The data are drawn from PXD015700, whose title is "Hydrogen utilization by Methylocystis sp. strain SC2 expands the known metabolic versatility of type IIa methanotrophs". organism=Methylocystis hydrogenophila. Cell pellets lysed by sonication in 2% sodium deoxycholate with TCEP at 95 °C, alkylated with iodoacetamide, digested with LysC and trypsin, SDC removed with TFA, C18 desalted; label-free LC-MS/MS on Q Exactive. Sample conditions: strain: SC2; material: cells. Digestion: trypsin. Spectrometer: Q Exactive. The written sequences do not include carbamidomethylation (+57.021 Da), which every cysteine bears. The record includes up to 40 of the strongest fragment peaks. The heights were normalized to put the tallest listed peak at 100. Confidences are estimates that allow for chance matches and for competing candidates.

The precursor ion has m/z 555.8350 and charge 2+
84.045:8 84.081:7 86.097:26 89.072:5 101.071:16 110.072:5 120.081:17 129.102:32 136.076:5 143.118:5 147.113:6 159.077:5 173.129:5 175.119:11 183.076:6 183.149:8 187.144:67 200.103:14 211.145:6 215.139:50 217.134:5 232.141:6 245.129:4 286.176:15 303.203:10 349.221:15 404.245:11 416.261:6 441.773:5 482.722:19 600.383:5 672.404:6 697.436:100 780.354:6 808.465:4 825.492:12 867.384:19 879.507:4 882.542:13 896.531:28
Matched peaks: 175.119 [y1 +R] | 416.261 [y4 +AAV] | 600.383 [y6 +AL] | 697.436 [y7 +P] | 349.221 [y7 2+] | 825.492 [y8 +Q] | 896.531 [y9 +A] | 215.139 [b2 +TL] | 286.176 [b3 +A] | 808.465 [y8-NH3] | 879.507 [y9-NH3] | 187.144 [a2] | 200.103 [internal AQ] | 84.045 [imm(Q-NH3)] | 86.097 [imm(L/I)] | 101.071 [imm(Q)]
Hits:
- TLAQPALAAVR [confident]
Calculated mass: 1109.6557 Da; Error: -0.2 ppm; Matched intensity: 64%; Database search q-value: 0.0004; Protein match: Valine--tRNA ligase (valS, A0A9W6LQQ4); Residues: 391-401; Residues whose order the peaks leave open: T1-L2, A6-L7, A8-V10